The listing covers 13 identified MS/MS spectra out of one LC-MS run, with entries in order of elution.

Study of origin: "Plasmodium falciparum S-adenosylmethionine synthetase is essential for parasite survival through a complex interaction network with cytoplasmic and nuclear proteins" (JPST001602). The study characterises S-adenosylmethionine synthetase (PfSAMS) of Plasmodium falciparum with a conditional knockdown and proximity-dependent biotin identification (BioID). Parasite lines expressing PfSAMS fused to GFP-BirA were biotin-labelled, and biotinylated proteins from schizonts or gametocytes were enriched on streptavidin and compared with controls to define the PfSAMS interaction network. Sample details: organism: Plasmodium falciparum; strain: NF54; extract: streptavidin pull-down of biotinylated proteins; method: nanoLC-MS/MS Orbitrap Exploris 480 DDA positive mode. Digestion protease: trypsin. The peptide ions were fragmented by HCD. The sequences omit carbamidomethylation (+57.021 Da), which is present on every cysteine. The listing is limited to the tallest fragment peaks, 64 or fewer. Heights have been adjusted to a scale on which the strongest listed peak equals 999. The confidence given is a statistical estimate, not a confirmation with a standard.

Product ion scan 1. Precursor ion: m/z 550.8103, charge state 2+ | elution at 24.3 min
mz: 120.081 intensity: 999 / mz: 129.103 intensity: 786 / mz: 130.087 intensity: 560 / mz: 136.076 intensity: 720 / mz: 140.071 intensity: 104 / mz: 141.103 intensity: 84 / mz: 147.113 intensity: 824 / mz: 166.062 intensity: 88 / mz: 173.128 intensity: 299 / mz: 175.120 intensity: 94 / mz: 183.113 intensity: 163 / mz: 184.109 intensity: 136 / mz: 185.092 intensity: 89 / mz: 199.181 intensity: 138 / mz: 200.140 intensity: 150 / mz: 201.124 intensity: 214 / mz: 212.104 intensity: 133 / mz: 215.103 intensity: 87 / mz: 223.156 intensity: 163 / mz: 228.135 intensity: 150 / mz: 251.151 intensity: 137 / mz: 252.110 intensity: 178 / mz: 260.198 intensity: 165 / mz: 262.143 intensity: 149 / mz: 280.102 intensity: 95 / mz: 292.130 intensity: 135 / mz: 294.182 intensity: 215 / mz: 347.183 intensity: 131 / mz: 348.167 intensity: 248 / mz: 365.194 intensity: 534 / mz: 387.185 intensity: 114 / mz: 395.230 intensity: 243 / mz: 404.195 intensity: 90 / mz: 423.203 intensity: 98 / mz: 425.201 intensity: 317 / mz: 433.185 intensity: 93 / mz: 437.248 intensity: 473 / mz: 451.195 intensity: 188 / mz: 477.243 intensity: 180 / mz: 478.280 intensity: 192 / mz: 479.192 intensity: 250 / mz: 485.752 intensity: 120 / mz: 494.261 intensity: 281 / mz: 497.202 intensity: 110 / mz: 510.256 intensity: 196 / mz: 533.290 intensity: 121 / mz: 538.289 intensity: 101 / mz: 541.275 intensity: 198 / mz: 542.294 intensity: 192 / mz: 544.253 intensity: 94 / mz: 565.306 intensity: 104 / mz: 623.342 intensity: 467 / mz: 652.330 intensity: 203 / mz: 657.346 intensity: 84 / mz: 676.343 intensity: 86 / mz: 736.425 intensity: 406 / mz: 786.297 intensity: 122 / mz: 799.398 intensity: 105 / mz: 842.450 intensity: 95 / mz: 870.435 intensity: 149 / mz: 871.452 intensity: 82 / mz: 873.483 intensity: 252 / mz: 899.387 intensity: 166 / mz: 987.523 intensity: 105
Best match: INHIIDTFK
Probability: 0.99
Chemical formula: C51H81N13O14
Fragment matches:
* 147.113 = y1+ +K
* 294.182 = y2+ +F
* 395.230 = y3+ +T
* 510.256 = y4+ +D
* 623.342 = y5+ +I
* 736.425 = y6+ +I
* 873.483 = y7+ +H
* 437.248 = y7++
* 987.523 = y8+ +N
* 494.261 = y8++
* 228.135 = b2+ +IN
* 365.194 = b3+ +H
* 478.280 = b4+ +I
* 129.103 = y1-H2O+
* 130.087 = y1-NH3+
* 485.752 = y8-NH3++
* 347.183 = b3-H2O+
* 348.167 = b3-NH3+
* 200.140 = a2+
* 542.294 = prec-NH3++
* 223.156 = HI-CO internal
* 251.151 = HI internal
* 252.110 = NH internal
* 120.081 = F immonium

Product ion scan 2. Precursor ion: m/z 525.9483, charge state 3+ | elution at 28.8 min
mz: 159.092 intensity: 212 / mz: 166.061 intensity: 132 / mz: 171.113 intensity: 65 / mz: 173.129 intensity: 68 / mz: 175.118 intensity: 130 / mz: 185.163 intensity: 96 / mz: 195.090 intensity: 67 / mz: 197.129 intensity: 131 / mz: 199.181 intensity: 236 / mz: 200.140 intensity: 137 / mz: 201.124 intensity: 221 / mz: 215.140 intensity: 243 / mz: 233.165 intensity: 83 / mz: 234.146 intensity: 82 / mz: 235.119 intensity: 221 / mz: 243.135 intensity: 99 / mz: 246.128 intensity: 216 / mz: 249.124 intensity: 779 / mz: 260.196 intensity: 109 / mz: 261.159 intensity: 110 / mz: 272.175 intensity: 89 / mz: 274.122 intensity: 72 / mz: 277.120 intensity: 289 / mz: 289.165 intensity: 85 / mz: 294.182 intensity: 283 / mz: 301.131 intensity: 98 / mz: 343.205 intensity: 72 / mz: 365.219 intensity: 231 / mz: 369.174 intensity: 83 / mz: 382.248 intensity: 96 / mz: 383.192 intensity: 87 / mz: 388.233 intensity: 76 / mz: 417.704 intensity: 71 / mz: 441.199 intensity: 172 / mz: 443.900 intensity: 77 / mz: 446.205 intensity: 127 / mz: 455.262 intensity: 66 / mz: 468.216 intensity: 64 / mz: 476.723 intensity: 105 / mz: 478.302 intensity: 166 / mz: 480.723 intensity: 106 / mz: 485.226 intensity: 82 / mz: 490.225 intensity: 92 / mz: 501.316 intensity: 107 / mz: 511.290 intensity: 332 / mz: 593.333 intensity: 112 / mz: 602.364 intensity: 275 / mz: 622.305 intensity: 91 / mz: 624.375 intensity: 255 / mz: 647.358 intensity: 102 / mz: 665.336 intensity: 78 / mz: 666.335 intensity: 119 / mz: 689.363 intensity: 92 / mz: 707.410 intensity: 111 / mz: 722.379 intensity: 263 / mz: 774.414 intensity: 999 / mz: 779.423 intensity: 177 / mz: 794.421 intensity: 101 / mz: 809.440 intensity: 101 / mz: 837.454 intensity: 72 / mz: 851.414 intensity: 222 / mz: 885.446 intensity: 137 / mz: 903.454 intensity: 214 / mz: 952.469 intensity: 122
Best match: KGPVELTEEDIAFK
Probability: 0.99
Chemical formula: C71H114N16O24
Fragment matches:
* 294.182 = y2+ +FK
* 365.219 = y3+ +A
* 478.302 = y4+ +I
* 593.333 = y5+ +D
* 722.379 = y6+ +E
* 851.414 = y7+ +E
* 952.469 = y8+ +T
* 382.248 = b4+
* 511.290 = b5+ +E
* 624.375 = b6+ +L
* 417.704 = y7-NH3++
* 468.216 = y8-NH3++
* 707.410 = b7-H2O+
* 383.192 = GPVE internal

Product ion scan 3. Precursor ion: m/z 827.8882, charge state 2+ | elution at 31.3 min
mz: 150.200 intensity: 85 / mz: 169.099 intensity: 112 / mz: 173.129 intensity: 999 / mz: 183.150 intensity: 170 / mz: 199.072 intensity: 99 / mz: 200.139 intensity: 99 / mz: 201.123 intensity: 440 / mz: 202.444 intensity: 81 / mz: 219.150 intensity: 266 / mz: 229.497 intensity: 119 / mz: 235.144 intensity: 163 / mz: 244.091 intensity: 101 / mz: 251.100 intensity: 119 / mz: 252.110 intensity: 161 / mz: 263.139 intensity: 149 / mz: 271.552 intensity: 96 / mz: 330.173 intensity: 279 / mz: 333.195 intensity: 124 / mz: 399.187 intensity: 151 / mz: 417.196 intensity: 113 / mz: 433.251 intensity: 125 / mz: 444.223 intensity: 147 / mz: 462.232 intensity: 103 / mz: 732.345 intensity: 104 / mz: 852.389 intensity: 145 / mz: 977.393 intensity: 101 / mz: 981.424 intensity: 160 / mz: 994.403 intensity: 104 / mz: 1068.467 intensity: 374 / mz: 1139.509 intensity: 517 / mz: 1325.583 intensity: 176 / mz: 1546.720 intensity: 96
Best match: SIESVASENFEEWK
Probability: 0.99
Chemical formula: C73H107N17O27
Fragment matches:
* 333.195 = y2+ +WK
* 462.232 = y3+ +E
* 852.389 = y6+ +NFE
* 981.424 = y7+ +E
* 1068.467 = y8+ +S
* 1139.509 = y9+ +A
* 1325.583 = y11+ +SV
* 201.123 = b2+ +SI
* 417.196 = b4+ +ES
* 444.223 = y3-H2O+
* 399.187 = b4-H2O+
* 173.129 = a2+
* 244.091 = EN internal

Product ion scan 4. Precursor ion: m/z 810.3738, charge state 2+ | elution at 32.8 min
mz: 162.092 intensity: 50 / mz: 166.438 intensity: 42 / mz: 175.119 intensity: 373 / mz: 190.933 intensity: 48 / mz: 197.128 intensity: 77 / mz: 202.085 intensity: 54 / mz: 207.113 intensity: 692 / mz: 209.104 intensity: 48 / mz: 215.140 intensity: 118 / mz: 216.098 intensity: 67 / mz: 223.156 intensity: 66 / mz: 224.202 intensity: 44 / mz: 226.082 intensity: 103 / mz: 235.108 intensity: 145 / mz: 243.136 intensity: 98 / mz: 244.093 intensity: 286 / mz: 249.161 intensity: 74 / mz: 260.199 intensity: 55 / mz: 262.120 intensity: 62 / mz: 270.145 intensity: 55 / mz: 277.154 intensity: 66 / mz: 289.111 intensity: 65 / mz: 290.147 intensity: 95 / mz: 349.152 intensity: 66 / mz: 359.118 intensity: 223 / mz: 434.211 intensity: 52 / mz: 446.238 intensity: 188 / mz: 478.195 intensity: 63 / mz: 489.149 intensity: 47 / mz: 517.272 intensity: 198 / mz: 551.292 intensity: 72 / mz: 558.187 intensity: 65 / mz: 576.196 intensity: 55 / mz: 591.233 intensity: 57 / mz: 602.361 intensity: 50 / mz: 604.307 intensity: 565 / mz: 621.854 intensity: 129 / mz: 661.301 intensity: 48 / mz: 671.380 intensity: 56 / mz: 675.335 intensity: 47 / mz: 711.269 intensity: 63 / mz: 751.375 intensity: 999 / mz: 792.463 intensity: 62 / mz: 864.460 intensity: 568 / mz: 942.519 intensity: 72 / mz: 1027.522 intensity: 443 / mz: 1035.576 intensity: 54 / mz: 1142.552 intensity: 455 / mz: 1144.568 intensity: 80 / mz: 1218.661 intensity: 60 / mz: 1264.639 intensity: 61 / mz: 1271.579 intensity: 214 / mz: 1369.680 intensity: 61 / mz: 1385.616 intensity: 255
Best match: SFNEDYLFSAGVDR
Probability: 0.99
Chemical formula: C72H102N18O25
Fragment matches:
* 175.119 = y1+ +R
* 290.147 = y2+ +D
* 446.238 = y4+ +GV
* 517.272 = y5+ +A
* 604.307 = y6+ +S
* 751.375 = y7+ +F
* 864.460 = y8+ +L
* 1027.522 = y9+ +Y
* 1142.552 = y10+ +D
* 235.108 = b2+ +SF
* 349.152 = b3+ +N
* 478.195 = b4+ +E
* 576.196 = b5-NH3+
* 207.113 = a2+
* 216.098 = SAG internal
* 226.082 = NE-H2O internal
* 244.093 = NE internal
* 249.161 = YL-CO internal
* 262.120 = FN internal
* 277.154 = YL internal
* 359.118 = NED internal

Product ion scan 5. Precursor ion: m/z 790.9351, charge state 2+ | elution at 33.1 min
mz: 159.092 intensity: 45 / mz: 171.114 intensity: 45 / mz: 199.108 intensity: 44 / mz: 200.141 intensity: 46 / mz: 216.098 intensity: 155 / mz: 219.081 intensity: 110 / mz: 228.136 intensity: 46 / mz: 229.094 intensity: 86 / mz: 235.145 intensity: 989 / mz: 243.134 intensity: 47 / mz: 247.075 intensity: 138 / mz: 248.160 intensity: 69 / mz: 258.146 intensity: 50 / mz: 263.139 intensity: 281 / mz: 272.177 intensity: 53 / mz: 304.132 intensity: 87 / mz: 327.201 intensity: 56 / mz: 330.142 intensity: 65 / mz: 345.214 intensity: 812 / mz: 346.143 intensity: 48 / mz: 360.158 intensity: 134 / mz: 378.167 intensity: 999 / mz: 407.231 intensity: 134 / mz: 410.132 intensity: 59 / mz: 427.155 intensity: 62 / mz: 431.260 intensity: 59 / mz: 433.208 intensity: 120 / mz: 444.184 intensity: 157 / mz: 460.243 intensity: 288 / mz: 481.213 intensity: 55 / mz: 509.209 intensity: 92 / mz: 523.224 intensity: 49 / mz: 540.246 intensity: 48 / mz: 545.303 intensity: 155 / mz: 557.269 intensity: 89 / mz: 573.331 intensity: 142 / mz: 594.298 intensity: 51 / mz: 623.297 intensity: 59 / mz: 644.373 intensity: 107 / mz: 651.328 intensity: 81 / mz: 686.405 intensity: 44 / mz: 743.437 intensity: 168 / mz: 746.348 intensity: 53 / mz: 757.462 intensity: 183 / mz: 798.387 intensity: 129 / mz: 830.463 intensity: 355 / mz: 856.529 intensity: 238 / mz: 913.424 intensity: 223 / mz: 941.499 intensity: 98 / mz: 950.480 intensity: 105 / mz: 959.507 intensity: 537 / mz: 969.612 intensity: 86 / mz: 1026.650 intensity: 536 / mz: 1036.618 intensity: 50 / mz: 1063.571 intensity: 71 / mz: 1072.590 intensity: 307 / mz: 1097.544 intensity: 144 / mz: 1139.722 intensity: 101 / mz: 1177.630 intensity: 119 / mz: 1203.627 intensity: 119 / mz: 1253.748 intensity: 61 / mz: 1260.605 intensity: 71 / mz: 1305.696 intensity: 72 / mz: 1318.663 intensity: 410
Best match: KFEIILVDSEPYK
Probability: 0.90
Chemical formula: C75H117N15O22
Fragment matches:
* 407.231 = y3+ +PYK
* 623.297 = y5+ +SE
* 950.480 = y8+ +LVD
* 1063.571 = y9+ +I
* 1305.696 = y11+ +EI
Apparently also in the isolation window: GTYYAIDFGGTNFR [z=2] - y5+ 594.298, y7+ 798.387, y8+ 913.424, y10+ 1097.544, y11+ 1260.605

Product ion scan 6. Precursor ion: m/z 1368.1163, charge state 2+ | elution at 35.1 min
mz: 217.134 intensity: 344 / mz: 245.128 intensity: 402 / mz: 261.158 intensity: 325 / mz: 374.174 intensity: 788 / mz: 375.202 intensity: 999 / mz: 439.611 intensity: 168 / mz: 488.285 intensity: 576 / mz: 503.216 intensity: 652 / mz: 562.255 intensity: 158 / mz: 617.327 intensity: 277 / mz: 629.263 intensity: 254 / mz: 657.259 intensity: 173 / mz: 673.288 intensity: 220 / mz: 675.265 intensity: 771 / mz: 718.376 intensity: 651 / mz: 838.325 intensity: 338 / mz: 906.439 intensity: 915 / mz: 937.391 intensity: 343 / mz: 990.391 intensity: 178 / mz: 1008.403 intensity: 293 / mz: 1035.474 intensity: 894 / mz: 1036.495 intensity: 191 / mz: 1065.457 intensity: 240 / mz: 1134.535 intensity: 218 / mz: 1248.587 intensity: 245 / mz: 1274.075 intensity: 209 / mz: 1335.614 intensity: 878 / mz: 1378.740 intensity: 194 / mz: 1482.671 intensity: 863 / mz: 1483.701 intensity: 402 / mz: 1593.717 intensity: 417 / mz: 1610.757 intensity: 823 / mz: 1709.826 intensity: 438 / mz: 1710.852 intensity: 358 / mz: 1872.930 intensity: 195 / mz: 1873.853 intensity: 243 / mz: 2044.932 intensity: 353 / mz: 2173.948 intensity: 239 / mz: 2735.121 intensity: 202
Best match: TSPFEEGDYVQFSNVEGMTEINNK
Probability: 0.99
Chemical formula: C118H175N29O44S
Fragment matches:
* 261.158 = y2+ +NK
* 375.202 = y3+ +N
* 488.285 = y4+ +I
* 617.327 = y5+ +E
* 718.376 = y6+ +T
* 906.439 = y8+ +GM
* 1035.474 = y9+ +E
* 1134.535 = y10+ +V
* 1248.587 = y11+ +N
* 1335.614 = y12+ +S
* 1482.671 = y13+ +F
* 1610.757 = y14+ +Q
* 1709.826 = y15+ +V
* 2044.932 = y18+ +GDY
* 2173.948 = y19+ +E
* 1274.075 = y22++ +PFE
* 562.255 = b5+
* 1593.717 = y14-NH3+
* 673.288 = b6-H2O+
* 1008.403 = b9-H2O+
* 217.134 = PF-CO internal
* 245.128 = PF internal
* 374.174 = PFE internal
* 503.216 = PFEE internal
* 675.265 = PFEEGD internal

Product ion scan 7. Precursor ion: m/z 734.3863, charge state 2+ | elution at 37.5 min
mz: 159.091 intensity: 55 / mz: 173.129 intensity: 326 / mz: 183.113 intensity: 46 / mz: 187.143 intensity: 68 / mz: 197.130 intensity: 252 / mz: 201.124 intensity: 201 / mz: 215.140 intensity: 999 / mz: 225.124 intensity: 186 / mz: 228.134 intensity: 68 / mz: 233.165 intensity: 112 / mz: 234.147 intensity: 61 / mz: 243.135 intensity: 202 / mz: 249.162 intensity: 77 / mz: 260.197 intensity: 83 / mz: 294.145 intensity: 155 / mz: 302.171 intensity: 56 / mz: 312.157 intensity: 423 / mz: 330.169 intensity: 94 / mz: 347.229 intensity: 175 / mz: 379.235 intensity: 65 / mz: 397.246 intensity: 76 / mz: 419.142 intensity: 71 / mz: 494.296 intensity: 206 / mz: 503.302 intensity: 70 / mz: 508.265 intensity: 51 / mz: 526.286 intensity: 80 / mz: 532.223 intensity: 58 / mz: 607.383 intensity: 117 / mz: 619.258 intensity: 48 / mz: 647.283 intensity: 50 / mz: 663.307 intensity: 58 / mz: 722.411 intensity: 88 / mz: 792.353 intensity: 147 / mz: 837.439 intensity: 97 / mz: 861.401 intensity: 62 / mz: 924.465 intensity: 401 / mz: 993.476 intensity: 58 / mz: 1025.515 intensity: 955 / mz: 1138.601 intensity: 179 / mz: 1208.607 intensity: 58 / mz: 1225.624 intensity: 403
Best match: ELSITSDDIFSLK
Probability: 0.99
Chemical formula: C65H106N14O24
Fragment matches:
* 260.197 = y2+ +LK
* 347.229 = y3+ +S
* 494.296 = y4+ +F
* 607.383 = y5+ +I
* 722.411 = y6+ +D
* 837.439 = y7+ +D
* 924.465 = y8+ +S
* 1025.515 = y9+ +T
* 1138.601 = y10+ +I
* 1225.624 = y11+ +S
* 243.135 = b2+ +EL
* 330.169 = b3+ +S
* 1208.607 = y11-NH3+
* 225.124 = b2-H2O+
* 312.157 = b3-H2O+
* 526.286 = b5-H2O+
* 215.140 = a2+
* 302.171 = a3+
* 173.129 = LS-CO internal
* 183.113 = LS-H2O internal
* 201.124 = LS internal
* 419.142 = TSDD internal

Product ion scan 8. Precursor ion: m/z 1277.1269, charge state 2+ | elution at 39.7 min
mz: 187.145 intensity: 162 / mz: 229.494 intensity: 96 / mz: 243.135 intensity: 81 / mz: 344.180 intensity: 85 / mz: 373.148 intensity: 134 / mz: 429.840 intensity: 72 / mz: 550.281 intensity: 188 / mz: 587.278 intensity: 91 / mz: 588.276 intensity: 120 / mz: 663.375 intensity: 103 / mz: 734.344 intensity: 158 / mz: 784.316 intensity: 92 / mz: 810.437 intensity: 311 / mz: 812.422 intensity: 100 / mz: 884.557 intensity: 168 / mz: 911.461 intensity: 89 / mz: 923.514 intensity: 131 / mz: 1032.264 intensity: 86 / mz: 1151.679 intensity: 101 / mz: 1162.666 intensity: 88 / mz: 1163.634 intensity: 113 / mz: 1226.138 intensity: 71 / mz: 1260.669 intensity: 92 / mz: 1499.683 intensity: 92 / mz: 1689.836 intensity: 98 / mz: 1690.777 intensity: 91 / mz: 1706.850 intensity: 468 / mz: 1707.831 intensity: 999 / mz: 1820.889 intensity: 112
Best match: TLEENFLPNDDDNIIFITSGGTK
Probability: 0.90
Chemical formula: C112H173N27O41
Fragment matches:
* 550.281 = y6+
* 663.375 = y7+ +I
* 810.437 = y8+ +F
* 923.514 = y9+ +I
* 1706.850 = y16+
* 344.180 = b3+ +TLE
* 587.278 = b5+ +EN
* 734.344 = b6+ +F
* 1689.836 = y16-NH3+
* 187.145 = a2+

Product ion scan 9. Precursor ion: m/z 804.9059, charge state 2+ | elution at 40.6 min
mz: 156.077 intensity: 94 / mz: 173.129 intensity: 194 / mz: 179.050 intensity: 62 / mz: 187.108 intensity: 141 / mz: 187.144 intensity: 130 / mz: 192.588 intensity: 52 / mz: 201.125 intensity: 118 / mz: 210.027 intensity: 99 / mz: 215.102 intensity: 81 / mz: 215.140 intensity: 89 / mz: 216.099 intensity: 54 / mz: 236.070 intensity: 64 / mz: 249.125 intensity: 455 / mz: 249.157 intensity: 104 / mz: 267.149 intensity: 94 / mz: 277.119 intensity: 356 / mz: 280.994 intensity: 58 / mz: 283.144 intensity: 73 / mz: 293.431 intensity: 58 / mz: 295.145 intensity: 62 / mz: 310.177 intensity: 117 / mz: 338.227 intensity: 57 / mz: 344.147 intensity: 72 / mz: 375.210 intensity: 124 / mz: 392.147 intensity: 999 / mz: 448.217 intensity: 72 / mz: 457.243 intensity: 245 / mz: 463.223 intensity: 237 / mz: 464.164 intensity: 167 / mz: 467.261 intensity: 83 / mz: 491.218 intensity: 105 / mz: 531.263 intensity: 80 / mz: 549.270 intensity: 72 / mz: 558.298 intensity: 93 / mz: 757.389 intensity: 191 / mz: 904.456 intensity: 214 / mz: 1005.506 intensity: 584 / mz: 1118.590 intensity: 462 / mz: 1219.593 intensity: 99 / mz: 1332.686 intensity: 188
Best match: FEDVLTFSNVFYK
Probability: 0.99
Chemical formula: C78H109N15O22
Fragment matches:
* 310.177 = y2+ +YK
* 457.243 = y3+ +F
* 757.389 = y6+ +SNV
* 904.456 = y7+ +F
* 1005.506 = y8+ +T
* 1118.590 = y9+ +L
* 1332.686 = y11+ +DV
* 277.119 = b2+ +FE
* 392.147 = b3+ +D
* 491.218 = b4+ +V
* 249.125 = a2+
* 463.223 = a4+
* 187.108 = DV-CO internal
* 187.144 = LT-CO internal
* 215.102 = DV internal
* 215.140 = LT internal
* 344.147 = EDV internal
* 448.217 = FSNV internal

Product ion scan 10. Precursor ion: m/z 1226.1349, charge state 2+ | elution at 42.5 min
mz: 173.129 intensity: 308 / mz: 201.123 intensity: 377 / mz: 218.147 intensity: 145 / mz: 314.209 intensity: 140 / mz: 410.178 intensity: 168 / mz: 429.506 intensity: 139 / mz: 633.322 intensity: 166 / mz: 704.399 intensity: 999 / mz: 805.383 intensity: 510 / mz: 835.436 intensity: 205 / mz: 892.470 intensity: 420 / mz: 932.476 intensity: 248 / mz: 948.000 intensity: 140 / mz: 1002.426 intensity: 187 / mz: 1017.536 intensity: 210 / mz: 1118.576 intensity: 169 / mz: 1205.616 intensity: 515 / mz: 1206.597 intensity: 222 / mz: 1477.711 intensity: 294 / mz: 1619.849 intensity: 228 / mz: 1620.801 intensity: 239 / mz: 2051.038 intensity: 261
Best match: TVISPDTFIETNQIGMPIEFAK
Probability: 0.90
Chemical formula: C111H175N25O35S
Fragment matches:
* 218.147 = y2+ +AK
* 704.399 = y6+
* 835.436 = y7+ +M
* 892.470 = y8+ +G
* 1477.711 = y13+
* 2051.038 = y18+
* 201.123 = b2+ +TV
* 314.209 = b3+ +I
* 173.129 = a2+

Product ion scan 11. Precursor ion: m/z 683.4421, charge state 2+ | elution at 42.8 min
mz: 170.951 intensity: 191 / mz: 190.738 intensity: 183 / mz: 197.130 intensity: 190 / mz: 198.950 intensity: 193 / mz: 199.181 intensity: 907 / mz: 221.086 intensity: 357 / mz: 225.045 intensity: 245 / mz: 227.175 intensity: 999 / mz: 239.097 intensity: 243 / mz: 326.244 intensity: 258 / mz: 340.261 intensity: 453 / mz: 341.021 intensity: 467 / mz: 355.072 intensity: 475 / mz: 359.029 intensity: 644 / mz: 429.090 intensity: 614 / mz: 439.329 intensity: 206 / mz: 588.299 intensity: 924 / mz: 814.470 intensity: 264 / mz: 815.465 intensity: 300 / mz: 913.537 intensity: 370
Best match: IILLVILPENTK
Probability: 0.90
Chemical formula: C65H116N14O17
Fragment matches:
* 588.299 = y5+
* 814.470 = y7+ +IL
* 913.537 = y8+ +V
* 227.175 = b2+ +II
* 340.261 = b3+ +L
* 199.181 = a2+
* 326.244 = LLV internal
* 439.329 = ILLV internal

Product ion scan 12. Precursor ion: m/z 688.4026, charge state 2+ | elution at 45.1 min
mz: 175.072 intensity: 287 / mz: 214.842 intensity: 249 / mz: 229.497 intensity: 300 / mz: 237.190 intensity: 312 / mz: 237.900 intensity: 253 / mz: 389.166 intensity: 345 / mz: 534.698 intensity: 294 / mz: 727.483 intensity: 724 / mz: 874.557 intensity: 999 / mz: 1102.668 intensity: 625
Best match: SSVDLFLLNVIR
Probability: 0.90
Chemical formula: C63H106N16O18
Fragment matches:
* 727.483 = y6+
* 874.557 = y7+ +F
* 1102.668 = y9+ +DL
* 175.072 = b2+ +SS
* 389.166 = b4+ +VD

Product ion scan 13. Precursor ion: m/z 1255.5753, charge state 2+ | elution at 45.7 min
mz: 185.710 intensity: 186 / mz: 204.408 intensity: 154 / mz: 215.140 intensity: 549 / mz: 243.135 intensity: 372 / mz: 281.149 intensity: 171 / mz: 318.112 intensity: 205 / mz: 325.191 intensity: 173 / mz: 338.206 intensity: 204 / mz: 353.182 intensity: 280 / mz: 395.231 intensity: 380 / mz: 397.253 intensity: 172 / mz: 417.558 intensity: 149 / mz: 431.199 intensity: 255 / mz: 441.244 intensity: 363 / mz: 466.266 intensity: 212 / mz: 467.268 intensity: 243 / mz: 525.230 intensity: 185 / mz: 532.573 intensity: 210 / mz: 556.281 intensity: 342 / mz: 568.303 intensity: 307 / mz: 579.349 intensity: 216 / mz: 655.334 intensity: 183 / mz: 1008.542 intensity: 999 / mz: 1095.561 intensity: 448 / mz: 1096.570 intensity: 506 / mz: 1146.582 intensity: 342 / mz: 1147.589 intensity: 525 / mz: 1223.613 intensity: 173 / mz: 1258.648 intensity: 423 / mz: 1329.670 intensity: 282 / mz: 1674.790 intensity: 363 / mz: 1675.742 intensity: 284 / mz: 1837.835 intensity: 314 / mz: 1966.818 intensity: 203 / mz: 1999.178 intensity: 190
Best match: EILGMEYDDDAYSPLELDFFK
Probability: 0.90
Chemical formula: C115H164N22O39S
Fragment matches:
* 441.244 = y3+ +FFK
* 556.281 = y4+ +D
* 1008.542 = y8+
* 1095.561 = y9+ +S
* 1258.648 = y10+ +Y
* 1329.670 = y11+ +A
* 1837.835 = y15+
* 243.135 = b2+ +EI
* 338.206 = b3-H2O+
* 395.231 = b4-H2O+
* 215.140 = a2+
* 318.112 = GME internal
* 431.199 = LGME internal
* 568.303 = PLELD internal
* 1096.570 = y9+ isotope